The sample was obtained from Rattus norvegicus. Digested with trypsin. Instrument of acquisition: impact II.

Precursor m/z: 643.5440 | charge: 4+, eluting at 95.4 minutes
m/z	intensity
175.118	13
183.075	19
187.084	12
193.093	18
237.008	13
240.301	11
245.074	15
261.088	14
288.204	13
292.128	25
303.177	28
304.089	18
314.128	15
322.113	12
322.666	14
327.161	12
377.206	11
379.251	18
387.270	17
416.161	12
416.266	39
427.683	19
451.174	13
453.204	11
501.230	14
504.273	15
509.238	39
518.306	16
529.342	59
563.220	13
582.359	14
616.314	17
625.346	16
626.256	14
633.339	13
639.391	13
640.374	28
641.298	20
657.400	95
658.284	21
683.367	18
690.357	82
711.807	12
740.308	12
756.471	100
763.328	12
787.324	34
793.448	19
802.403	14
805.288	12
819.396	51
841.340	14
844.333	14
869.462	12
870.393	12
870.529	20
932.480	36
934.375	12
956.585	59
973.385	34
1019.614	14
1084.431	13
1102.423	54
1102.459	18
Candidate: DYHIEEGEEVFYQLEGDMVLR
Probability correct: 0.99
PTMs: none
Monoisotopic mass: 2570.1635 Da
Cleavages seen: 14 of 20
Species: Rattus norvegicus
Observed mass: 2570.147 Da
Identified fragments:
m/z 175.118: y1
m/z 261.088: b2-H2O
m/z 288.204: y2
m/z 387.270: y3
m/z 416.161: b3
m/z 518.306: y4
m/z 616.314: y5-NH3
m/z 633.339: y5
m/z 658.284: b5
m/z 690.357: y6
m/z 787.324: b6
m/z 819.396: y7
m/z 844.333: b7
m/z 932.480: y8
m/z 973.385: b8
m/z 1084.431: b9-H2O
m/z 1102.423: b9